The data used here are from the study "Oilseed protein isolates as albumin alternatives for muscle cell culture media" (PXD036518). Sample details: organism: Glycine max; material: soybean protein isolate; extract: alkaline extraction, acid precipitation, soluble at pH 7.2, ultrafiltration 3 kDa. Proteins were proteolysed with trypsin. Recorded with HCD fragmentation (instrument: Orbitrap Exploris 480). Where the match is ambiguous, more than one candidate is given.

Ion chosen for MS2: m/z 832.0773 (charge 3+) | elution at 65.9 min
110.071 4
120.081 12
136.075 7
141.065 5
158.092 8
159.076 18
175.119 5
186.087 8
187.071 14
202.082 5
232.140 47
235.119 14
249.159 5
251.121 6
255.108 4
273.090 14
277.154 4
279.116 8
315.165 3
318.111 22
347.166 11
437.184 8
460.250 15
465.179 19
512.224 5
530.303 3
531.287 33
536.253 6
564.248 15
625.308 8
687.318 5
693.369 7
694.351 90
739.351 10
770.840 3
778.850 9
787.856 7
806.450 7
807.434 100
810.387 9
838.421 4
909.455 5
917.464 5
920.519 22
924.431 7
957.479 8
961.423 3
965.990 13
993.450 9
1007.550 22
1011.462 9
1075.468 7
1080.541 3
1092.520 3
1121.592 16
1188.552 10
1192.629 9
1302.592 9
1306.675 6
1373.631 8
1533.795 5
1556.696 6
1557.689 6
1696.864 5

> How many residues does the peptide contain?
Number of residues: 22.

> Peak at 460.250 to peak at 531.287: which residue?
The interval measures 71.037 and matches alanine (A), residue mass 71.037.

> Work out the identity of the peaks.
{"y1+ +R": 175.119, "y2+ +G": 232.140, "y3+ +N[+0.9840]": 347.166, "y4+ +L": 460.250, "y5+ +A": 531.287, "y6+ +Y": 694.351, "y7+ +I": 807.434, "y8+ +I": 920.519, "y9+ +S": 1007.550, "y10+ +N": 1121.592, "y11+ +A": 1192.629, "y12+ +N": 1306.675, "y14+ +NL": 1533.795, "y15+ +Y": 1696.864, "y16++ +H": 917.464, "y17++ +P": 965.990, "b2+ +N[+0.9840]A": 187.071, "b3+ +M": 318.111, "b4+ +F": 465.179, "b5+ +V": 564.248, "b8+ +PHY": 961.423, "b9+ +N": 1075.468, "b10+ +L": 1188.552, "b11+ +N": 1302.592, "b12+ +A": 1373.631, "b12++": 687.318, "b14++ +NS": 787.856, "y1-NH3+": 158.092, "y17-NH3++": 957.479, "y19-NH3++": 1080.541, "b14-H2O+": 1556.696, "b14-NH3+": 1557.689, "b14-H2O++": 778.850, "a2+": 159.076, "a4+": 437.184, "a5+": 536.253, "internal-NA": 186.087, "internal-NS": 202.082, "internal-PH": 235.119, "internal-IY-CO": 249.159, "internal-MF-CO": 251.121, "internal-IY": 277.154, "internal-MF": 279.116, "internal-NSI": 315.165, "internal-PHYN": 512.224, "internal-PHYNL": 625.308, "internal-PHYNLN": 739.351, "immonium H": 110.071, "immonium F": 120.081, "immonium Y": 136.075}

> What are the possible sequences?
#1 N[+0.9840]AMFVPHYNLNANSIIYALN[+0.9840]GR: 98%

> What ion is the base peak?
m/z 807.434 is assigned as y7+, that is, the last 7 residues (IYALNGR), charge 1+.

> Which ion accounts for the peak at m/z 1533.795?
Ion: y14+. m/z: 1533.795. Corresponds to the last 14 residues (NLNANSIIYALNGR), charge 1+.

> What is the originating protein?
Glycinin G1 (GY1, P04776, Glycine max), residues 367 to 388 (not unique: other genes encoding it, 1).